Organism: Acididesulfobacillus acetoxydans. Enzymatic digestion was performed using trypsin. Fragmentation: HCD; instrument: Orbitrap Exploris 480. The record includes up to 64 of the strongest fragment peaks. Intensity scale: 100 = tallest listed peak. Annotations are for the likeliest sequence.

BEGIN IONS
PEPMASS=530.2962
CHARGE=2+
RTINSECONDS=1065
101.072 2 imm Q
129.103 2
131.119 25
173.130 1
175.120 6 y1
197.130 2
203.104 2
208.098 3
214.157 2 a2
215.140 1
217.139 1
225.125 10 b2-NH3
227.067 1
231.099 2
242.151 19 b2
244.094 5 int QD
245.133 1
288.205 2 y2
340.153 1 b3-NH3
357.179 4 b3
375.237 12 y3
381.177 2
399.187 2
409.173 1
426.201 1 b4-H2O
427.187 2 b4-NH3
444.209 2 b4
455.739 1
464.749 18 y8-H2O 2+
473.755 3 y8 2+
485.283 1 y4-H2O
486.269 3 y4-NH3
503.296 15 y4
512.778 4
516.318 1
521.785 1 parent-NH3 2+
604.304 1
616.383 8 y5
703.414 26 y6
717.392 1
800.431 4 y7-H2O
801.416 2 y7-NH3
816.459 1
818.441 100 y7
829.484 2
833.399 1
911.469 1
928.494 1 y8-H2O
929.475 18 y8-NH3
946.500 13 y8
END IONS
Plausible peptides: {"LQDSLQSLR": "firm, 99%"}
Mods: none; Bond coverage: 8 of 8; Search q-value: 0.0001; From protein: Archaeal/vacuolar-type H+-ATPase subunit H (DEACI_0853, A0A8S0W506)